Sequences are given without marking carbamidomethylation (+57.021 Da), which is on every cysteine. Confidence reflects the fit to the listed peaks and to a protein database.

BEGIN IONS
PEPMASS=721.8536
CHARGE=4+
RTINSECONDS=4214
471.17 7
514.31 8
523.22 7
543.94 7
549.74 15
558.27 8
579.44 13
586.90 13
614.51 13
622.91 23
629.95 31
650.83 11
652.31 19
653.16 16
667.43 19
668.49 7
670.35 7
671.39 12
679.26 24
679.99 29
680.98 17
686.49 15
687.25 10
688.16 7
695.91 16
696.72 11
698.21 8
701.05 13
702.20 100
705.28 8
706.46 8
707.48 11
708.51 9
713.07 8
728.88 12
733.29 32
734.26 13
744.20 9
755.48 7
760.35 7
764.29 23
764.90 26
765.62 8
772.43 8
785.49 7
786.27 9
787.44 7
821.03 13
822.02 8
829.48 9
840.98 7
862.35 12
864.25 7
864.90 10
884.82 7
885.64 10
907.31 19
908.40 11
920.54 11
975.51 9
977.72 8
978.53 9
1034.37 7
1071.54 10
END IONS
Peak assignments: nothing assigned
Sequence: unidentified

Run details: The proteins were cleaved with trypsin. Precursor fragmentation: CID. MS2 resolution: low (0.5 m/z tolerance).